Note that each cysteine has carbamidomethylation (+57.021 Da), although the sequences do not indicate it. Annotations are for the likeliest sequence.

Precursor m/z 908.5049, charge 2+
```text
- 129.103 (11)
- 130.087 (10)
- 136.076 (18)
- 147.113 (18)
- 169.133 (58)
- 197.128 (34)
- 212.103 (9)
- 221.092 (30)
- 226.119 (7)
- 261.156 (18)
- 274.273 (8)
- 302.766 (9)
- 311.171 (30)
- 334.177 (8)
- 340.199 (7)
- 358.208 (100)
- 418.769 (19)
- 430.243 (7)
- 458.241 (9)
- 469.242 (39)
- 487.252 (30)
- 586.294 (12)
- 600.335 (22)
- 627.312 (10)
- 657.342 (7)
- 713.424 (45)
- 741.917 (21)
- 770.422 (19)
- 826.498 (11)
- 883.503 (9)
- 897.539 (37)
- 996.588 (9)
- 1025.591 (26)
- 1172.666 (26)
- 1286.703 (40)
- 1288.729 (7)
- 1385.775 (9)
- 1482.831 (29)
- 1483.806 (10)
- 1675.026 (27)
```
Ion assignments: y1 147.113 | y2 261.156 | y3 358.208 | y4 487.252 | y5 600.335 | y6 713.424 | y7 826.498 | y8 897.539 | y9 1025.591 | y10 1172.666 | y11 1286.703 | y12 1385.775 | y13 1482.831 | y13^2+ 741.917 | b2 221.092 | b3 334.177 | y1-H2O 129.103 | y1-NH3 130.087 | y3-H2O 340.199 | y4-H2O 469.242 | b6-NH3 627.312 | internal-PV-CO 169.133 | internal-PV 197.128 | internal-PN 212.103 | internal-PVN 311.171 | internal-PVNF 458.241 | internal-PVNFQ 586.294 | immonium Y 136.076
Possible sequences: {"YGLPVNFQAILIEPNK": "confident"}
Mods: none
Calculated monoisotopic mass: 1814.9931 Da
Precursor mass error: +1.2 ppm
Share of listed intensity explained: 84%
Bonds covered: 14 of 15
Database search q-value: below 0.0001
Species: Drosophila melanogaster
Measured neutral mass: 1814.995 Da
Residues the ladder does not order: Y1-G2

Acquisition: Source organism: Drosophila melanogaster. Experimental condition: material: flight muscle. Enzymatic digestion was performed using trypsin. Mass spectrometer Q Exactive HF, fragmentation HCD.